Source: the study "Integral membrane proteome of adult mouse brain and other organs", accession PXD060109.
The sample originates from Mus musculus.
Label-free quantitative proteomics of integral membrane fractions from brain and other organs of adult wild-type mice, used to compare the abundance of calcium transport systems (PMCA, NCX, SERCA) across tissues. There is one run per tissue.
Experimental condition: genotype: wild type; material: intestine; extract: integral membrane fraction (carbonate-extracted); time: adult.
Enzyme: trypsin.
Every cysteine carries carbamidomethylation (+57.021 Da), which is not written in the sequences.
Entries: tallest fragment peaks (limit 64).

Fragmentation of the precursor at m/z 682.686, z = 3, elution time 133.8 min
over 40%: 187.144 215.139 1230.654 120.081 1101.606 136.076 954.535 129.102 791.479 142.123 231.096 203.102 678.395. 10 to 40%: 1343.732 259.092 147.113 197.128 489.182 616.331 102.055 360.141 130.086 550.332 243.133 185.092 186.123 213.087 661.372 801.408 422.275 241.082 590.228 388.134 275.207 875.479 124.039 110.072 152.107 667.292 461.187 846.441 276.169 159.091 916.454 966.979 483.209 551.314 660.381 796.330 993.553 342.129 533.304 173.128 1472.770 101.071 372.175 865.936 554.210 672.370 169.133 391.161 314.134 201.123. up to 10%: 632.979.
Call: ITTEEEIEFYIQQFKK (prob. 0.99)
Calculated monoisotopic mass: 2045.0357 Da
Explained intensity: 80%
Bonds covered: 15 of 15
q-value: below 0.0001
From protein: Bifunctional epoxide hydrolase 2 (Ephx2, P34914)
Location: 440-455
Observed mass: 2045.036 Da
Matched peaks:
  147.113 y1
  275.207 y2
  422.275 y3
  550.332 y4
  678.395 y5
  791.479 y6
  954.535 y7
  1101.606 y8
  551.314 y8^2
  1230.654 y9
  1343.732 y10
  672.370 y10^2
  1472.770 y11
  801.408 y12^2
  865.936 y13^2
  916.454 y14^2
  966.979 y15^2
  215.139 b2
  129.102 y1-H2O
  130.086 y1-NH3
  533.304 y4-NH3
  661.372 y5-NH3
  197.128 b2-H2O
  187.144 a2
  185.092 internal-TT-H2O
  203.102 internal-TT
  213.087 internal-TE-H2O
  231.096 internal-TE
  241.082 internal-EE-H2O
  243.133 internal-EI
  259.092 internal-EE
  276.169 internal-FK
  342.129 internal-TEE-H2O
  360.141 internal-TEE
  372.175 internal-EEI
  388.134 internal-EEE
  461.187 internal-TTEE
  489.182 internal-TEEE
  101.071 Imm-Q
  102.055 Imm-E
  120.081 Imm-F
  136.076 Imm-Y